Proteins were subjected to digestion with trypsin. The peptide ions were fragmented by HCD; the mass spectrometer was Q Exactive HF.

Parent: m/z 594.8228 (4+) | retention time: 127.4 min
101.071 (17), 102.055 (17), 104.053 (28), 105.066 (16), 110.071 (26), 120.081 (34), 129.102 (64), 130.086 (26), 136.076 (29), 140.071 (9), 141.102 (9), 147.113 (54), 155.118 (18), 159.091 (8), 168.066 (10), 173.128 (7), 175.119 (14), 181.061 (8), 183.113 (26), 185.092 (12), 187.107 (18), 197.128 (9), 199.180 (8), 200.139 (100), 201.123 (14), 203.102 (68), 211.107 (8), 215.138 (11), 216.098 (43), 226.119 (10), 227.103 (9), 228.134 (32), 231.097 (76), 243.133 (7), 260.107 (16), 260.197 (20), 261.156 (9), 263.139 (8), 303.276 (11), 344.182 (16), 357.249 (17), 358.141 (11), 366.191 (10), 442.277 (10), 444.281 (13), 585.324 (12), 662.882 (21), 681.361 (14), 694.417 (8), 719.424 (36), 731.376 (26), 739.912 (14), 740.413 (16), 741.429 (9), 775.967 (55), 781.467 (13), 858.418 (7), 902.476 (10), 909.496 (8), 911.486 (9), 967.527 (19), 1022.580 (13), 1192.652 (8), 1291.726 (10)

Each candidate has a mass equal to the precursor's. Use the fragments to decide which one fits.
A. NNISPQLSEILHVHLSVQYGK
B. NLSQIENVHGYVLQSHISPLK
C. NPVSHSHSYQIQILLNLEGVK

Option B: NLSQIENVHGYVLQSHISPLK.

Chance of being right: 0.99
Peak assignments:
147.113,y1
260.197,y2
357.249,y3
444.281,y4
694.417,y6
261.156,y7^3+
739.912,y13^2+
967.527,y17^2+
228.134,b2
129.102,y1-18
130.086,y1-17
902.476,y16-17^2+
211.107,b2-17
200.139,a2
101.071,imm. Q
102.055,imm. E
110.071,imm. H
136.076,imm. Y
740.413,y13^2+ isotope